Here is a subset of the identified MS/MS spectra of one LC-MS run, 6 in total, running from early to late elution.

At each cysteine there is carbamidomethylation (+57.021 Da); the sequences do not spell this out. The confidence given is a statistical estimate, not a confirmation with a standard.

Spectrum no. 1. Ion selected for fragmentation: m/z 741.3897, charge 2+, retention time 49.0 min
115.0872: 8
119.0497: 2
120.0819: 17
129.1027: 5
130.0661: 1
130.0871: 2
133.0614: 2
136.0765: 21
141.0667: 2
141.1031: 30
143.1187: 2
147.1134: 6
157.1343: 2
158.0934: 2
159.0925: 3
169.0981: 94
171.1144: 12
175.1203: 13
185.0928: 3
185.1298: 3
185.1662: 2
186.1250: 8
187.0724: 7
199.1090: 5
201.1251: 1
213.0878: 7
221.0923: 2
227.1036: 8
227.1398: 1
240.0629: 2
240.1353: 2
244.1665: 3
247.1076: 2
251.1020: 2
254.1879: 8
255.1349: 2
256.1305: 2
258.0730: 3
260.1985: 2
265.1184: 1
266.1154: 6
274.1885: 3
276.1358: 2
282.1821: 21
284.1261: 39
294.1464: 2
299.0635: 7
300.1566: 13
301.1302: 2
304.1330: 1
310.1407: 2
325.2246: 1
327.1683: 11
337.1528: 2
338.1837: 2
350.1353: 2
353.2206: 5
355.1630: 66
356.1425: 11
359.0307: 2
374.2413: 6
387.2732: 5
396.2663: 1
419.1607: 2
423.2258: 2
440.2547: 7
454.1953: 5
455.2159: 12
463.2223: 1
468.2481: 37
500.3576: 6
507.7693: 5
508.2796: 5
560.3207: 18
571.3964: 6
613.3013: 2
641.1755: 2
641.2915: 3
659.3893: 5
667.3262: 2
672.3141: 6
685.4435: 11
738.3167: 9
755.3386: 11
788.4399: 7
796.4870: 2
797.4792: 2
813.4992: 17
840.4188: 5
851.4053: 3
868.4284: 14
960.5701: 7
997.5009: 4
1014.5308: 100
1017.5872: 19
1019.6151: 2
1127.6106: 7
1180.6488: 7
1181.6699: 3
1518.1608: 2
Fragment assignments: 147.1134 y1+ +K | 260.1985 y2+ +I | 374.2413 y3+ +N | 560.3207 y4+ +W | 659.3893 y5+ +V | 788.4399 y6+ +E | 1014.5308 y8+ +PE | 507.7693 y8++ | 1127.6106 y9+ +I | 187.0724 b2+ +AD | 284.1261 b3+ +P | 355.1630 b4+ +A | 468.2481 b5+ +I | 129.1027 y1-H2O+ | 130.0871 y1-NH3+ | 997.5009 y8-NH3+ | 1180.6488 y10-H2O+ | 266.1154 b3-H2O+ | 337.1528 b4-H2O+ | 256.1305 a3+ | 327.1683 a4+ | 440.2547 a5+ | 282.1821 PAI internal | 455.2159 PEEV internal | 508.2796 PAIPE internal | 641.2915 PEEVW internal | 755.3386 PEEVWN internal | 159.0925 immonium W
Ranked matches:
1. ADPAIPEEVWNIK: very high, 99%
Mods: none; Species: Homo sapiens; Precursor neutral mass: 1480.765 Da

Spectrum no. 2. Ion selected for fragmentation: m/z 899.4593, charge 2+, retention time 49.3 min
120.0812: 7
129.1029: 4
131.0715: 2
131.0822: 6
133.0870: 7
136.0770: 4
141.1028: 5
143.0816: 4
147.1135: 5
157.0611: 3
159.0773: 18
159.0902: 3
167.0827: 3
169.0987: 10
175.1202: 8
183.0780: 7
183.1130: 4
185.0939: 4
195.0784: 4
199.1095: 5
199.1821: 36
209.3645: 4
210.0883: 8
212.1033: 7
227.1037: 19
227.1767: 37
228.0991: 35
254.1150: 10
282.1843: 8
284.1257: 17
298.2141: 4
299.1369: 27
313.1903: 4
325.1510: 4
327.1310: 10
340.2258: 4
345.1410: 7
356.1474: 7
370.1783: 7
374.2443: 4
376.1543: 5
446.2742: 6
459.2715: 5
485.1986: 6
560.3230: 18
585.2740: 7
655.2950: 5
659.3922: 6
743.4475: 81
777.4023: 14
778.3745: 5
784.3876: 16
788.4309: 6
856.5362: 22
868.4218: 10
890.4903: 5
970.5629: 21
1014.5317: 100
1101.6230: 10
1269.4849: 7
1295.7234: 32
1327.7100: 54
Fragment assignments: 147.1135 y1+ +K | 374.2443 y3+ +NI | 560.3230 y4+ +W | 659.3922 y5+ +V | 788.4309 y6+ +E | 1014.5317 y8+ +PE | 159.0773 b2+ +AS | 784.3876 b9+ | 129.1029 y1-H2O+ | 228.0991 b3-H2O+ | 299.1369 b4-H2O+ | 370.1783 b5-H2O+ | 485.1986 b6-H2O+ | 131.0822 a2+ | 282.1843 PAI internal | 284.1257 ADP internal | 345.1410 SAAD internal | 356.1474 PEE internal | 159.0902 immonium W
Ranked matches:
1. ASSAADPAIPEEVWNIK: very high, 99%
Mods: none; Species: Homo sapiens; Precursor neutral mass: 1796.904 Da
Probable second peptide in the scan: IIASSPEMNLPTVSALR [z=2] - 175.1202 y1+ | 227.1767 b2+ | 298.2141 b3+ | 446.2742 y4+ | 743.4475 y7+ | 856.5362 y8+ | 1327.7100 y12+

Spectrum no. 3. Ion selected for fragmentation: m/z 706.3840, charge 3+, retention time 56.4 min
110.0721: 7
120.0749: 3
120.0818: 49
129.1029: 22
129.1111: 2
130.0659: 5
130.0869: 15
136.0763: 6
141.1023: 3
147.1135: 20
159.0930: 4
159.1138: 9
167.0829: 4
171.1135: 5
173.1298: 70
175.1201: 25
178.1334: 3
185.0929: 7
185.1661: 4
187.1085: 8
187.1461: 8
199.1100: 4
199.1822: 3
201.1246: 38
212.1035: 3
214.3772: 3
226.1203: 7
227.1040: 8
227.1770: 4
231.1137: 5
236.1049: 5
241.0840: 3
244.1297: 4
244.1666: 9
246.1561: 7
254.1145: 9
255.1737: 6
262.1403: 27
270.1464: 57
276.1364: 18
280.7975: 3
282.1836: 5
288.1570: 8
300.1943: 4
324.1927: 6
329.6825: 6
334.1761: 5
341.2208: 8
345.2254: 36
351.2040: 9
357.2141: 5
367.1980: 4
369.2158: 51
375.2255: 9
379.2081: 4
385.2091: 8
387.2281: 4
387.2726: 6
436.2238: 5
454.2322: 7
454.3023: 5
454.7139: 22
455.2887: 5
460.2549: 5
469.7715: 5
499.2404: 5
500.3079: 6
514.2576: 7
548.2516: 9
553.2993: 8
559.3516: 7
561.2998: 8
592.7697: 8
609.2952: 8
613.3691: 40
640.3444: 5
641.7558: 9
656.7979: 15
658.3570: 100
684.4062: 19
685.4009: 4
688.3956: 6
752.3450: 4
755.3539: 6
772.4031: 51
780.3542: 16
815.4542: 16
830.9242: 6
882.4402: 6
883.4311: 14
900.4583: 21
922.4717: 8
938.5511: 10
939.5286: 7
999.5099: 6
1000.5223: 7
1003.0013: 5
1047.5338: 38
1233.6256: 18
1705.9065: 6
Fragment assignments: 175.1201 y1+ +R | 246.1561 y2+ +A | 345.2254 y3+ +V | 460.2549 y4+ +D | 561.2998 y5+ +T | 658.3570 y6+ +P | 329.6825 y6++ | 772.4031 y7+ +N | 900.4583 y8+ +Q | 1047.5338 y9+ +F | 1233.6256 y11+ +SV | 201.1246 b2+ +SL | 288.1570 b3+ +S | 387.2281 b4+ +V | 500.3079 b5+ +L | 684.4062 b7+ +PS | 640.3444 y6-H2O+ | 882.4402 y8-H2O+ | 883.4311 y8-NH3+ | 270.1464 b3-H2O+ | 369.2158 b4-H2O+ | 173.1298 a2+ | 159.1138 SV-CO internal | 167.0829 PS-H2O internal | 171.1135 VA internal | 185.0929 PS internal | 187.1085 SV internal | 199.1100 PT internal | 212.1035 NP internal | 276.1364 FQ internal | 282.1836 LSV-H2O internal | 300.1943 LSV internal | 334.1761 SVF internal | 385.2091 LPSS internal | 120.0818 immonium F
Ranked matches:
1. SLSVLPSSLSVFQNPTDVAR: very high, 99%
Mods: none; Species: Homo sapiens; Precursor neutral mass: 2116.130 Da

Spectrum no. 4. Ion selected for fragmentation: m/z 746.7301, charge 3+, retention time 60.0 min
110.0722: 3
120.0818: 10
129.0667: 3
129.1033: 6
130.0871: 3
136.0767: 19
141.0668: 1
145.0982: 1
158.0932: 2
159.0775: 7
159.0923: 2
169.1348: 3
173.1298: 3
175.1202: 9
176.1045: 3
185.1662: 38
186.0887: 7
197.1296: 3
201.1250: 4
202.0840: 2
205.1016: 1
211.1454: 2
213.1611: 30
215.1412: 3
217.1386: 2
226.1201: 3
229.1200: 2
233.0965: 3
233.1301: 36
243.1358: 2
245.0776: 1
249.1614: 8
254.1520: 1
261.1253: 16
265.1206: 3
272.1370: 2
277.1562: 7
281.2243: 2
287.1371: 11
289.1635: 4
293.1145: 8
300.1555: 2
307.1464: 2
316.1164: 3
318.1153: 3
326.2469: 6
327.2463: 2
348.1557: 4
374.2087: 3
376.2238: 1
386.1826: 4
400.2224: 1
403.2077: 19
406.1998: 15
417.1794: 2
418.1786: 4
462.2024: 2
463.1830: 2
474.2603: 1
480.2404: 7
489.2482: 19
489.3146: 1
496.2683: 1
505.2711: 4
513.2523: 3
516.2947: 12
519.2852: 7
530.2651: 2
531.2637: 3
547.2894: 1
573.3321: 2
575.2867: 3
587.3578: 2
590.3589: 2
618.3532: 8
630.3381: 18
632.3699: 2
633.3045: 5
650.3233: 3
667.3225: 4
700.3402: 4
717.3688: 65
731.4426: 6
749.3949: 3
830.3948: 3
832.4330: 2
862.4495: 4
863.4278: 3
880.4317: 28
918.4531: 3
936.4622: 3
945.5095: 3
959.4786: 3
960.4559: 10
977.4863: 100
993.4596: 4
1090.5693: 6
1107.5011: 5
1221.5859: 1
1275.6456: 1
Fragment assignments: 175.1202 y1+ +R | 289.1635 y2+ +N | 403.2077 y3+ +N | 516.2947 y4+ +I | 630.3381 y5+ +N | 717.3688 y6+ +S | 880.4317 y7+ +Y | 977.4863 y8+ +P | 489.2482 y8++ | 1090.5693 y9+ +L | 1275.6456 y11+ +GQ | 213.1611 b2+ +IV | 326.2469 b3+ +L | 489.3146 b4+ +Y | 618.3532 b5+ +E | 731.4426 b6+ +L | 158.0932 y1-NH3+ | 272.1370 y2-NH3+ | 386.1826 y3-NH3+ | 700.3402 y6-NH3+ | 959.4786 y8-H2O+ | 960.4559 y8-NH3+ | 480.2404 y8-H2O++ | 945.5095 b8-H2O+ | 185.1662 a2+ | 590.3589 a5+ | 141.0668 TG-H2O internal | 159.0775 TG internal | 186.0887 GQ internal | 202.0840 SN internal | 205.1016 MT-CO internal | 211.1454 LP internal | 215.1412 EL-CO internal | 233.0965 MT internal | 233.1301 PY-CO internal | 243.1358 EL internal | 249.1614 LY-CO internal | 261.1253 PY internal | 265.1206 YE-CO internal | 277.1562 LY internal | 287.1371 TGQ internal | 293.1145 YE internal | 348.1557 PYS internal | 374.2087 LPY internal | 376.2238 VLY internal | 400.2224 TGQL internal | 406.1998 LYE internal | 418.1786 MTGQ internal | 462.2024 PYSN internal | 505.2711 VLYE internal | 519.2852 LYEL internal | 575.2867 PYSNI internal | 136.0767 immonium Y
Ranked matches:
1. IVLYELMTGQLPYSNINNR: very high, 99%
Mods: none; Species: Homo sapiens; Precursor neutral mass: 2237.168 Da

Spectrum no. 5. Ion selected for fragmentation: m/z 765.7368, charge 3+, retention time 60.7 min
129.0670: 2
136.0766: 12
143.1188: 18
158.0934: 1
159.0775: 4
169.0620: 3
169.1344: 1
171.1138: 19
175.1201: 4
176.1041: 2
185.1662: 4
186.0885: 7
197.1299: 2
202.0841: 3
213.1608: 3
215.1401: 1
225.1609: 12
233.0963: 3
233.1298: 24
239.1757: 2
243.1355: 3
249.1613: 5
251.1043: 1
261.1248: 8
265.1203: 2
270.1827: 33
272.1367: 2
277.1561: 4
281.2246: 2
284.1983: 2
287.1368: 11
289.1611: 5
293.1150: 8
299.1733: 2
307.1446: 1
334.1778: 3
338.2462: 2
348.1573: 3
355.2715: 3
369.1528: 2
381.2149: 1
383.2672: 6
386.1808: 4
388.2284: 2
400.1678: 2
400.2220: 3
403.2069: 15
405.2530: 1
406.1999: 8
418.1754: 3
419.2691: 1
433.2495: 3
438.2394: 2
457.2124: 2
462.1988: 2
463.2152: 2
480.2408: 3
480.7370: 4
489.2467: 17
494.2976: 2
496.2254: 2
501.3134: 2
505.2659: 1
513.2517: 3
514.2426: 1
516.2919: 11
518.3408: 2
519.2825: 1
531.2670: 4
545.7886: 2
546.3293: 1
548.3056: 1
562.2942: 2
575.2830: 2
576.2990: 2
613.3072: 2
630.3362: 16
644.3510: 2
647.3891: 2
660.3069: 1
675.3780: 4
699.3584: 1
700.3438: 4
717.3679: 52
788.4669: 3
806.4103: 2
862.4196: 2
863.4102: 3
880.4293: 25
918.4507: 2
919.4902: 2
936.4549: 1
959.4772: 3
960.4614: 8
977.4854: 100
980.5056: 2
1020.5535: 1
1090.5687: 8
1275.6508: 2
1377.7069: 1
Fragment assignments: 175.1201 y1+ +R | 289.1611 y2+ +N | 403.2069 y3+ +N | 516.2919 y4+ +I | 630.3362 y5+ +N | 717.3679 y6+ +S | 880.4293 y7+ +Y | 977.4854 y8+ +P | 489.2467 y8++ | 1090.5687 y9+ +L | 545.7886 y9++ | 1275.6508 y11+ +GQ | 171.1138 b2+ +GI | 270.1827 b3+ +V | 383.2672 b4+ +L | 546.3293 b5+ +Y | 675.3780 b6+ +E | 788.4669 b7+ +L | 1020.5535 b9+ +MT | 158.0934 y1-NH3+ | 272.1367 y2-NH3+ | 386.1808 y3-NH3+ | 613.3072 y5-NH3+ | 699.3584 y6-H2O+ | 700.3438 y6-NH3+ | 862.4196 y7-H2O+ | 863.4102 y7-NH3+ | 959.4772 y8-H2O+ | 960.4614 y8-NH3+ | 480.2408 y8-H2O++ | 480.7370 y8-NH3++ | 143.1188 a2+ | 355.2715 a4+ | 159.0775 TG internal | 185.1662 IV-CO internal | 186.0885 GQ internal | 202.0841 SN internal | 213.1608 IV internal | 215.1401 EL-CO internal | 233.0963 MT internal | 233.1298 PY-CO internal | 243.1355 EL internal | 249.1613 LY-CO internal | 251.1043 YS internal | 261.1248 PY internal | 265.1203 YE-CO internal | 277.1561 LY internal | 287.1368 TGQ internal | 293.1150 YE internal | 299.1733 GQL internal | 348.1573 PYS internal | 400.2220 TGQL internal | 406.1999 LYE internal | 418.1754 MTGQ internal | 462.1988 PYSN internal | 505.2659 VLYE internal | 519.2825 LYEL internal | 575.2830 PYSNI internal | 136.0766 immonium Y
Ranked matches:
1. GIVLYELMTGQLPYSNINNR: very high, 99%
Mods: none; Species: Homo sapiens; Precursor neutral mass: 2294.189 Da

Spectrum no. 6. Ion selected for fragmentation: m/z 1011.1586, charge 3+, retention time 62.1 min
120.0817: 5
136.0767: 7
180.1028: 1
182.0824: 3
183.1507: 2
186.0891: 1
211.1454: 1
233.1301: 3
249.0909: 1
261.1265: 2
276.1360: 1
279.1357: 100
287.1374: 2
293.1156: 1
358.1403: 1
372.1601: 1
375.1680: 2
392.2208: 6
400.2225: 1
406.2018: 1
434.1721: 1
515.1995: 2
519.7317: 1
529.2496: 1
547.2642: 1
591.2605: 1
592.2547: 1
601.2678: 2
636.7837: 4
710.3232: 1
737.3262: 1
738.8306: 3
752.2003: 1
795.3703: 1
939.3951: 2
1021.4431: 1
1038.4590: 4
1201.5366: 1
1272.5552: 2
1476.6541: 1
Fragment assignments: 182.0824 y1+ +Y | 279.1357 y2+ +P | 392.2208 y3+ +L | 375.1680 b3+ +NPY | 737.3262 b6+ +SFQ | 939.3951 b8+ +SD | 1038.4590 b9+ +V | 1272.5552 b11+ +YA | 1476.6541 b13+ +FG | 261.1265 y2-H2O+ | 358.1403 b3-NH3+ | 591.2605 b5-H2O+ | 1021.4431 b9-NH3+ | 183.1507 LP-CO internal | 186.0891 GQ internal | 211.1454 LP internal | 249.0909 M[+15.9949]T internal | 276.1360 FQ internal | 287.1374 TGQ internal | 293.1156 YE internal | 400.2225 TGQL internal | 406.2018 LYE internal | 434.1721 M[+15.9949]TGQ internal | 710.3232 PYSFQS internal | 120.0817 immonium F | 136.0767 immonium Y
Ranked matches:
1. NPYSFQSDVYAFGIVLYELM[+15.9949]TGQLPY: high, 90%
Mods: oxidation on M20; Species: Homo sapiens; Precursor neutral mass: 3030.454 Da

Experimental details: The sample material stems from Homo sapiens. The spectra were recorded with HCD fragmentation.